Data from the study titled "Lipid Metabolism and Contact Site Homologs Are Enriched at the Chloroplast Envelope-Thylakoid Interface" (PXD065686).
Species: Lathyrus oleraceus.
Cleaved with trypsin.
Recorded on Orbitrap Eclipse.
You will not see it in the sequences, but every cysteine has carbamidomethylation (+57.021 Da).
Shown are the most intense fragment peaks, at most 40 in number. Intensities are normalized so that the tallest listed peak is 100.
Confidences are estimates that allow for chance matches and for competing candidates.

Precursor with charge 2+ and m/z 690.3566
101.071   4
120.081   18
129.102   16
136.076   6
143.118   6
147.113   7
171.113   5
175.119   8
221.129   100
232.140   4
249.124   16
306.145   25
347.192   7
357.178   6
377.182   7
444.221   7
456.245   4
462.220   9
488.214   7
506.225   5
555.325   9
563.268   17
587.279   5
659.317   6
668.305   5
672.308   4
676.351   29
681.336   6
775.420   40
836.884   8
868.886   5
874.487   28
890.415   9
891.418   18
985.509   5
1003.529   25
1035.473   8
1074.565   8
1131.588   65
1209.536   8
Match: TFGAEVVLTDAEK [99%]
Modified residues: none
Formula: C61H98N14O22
Calculated monoisotopic mass: 1378.6980 Da
Organism: Pisum sativum
Measured neutral mass: 1378.699 Da
Annotation: 120.08 [immonium F], 129.10 [y1-H2O], 147.11 [y1], 221.13 [a2], 249.12 [b2], 306.15 [b3], 347.19 [y3], 357.18 [int(GAEV)], 377.18 [b4], 462.22 [y4], 488.21 [b5-H2O], 506.23 [b5], 563.27 [y5], 587.28 [b6-H2O], 676.35 [y6], 775.42 [y7], 874.49 [y8], 1003.53 [y9], 1074.57 [y10], 1131.59 [y11]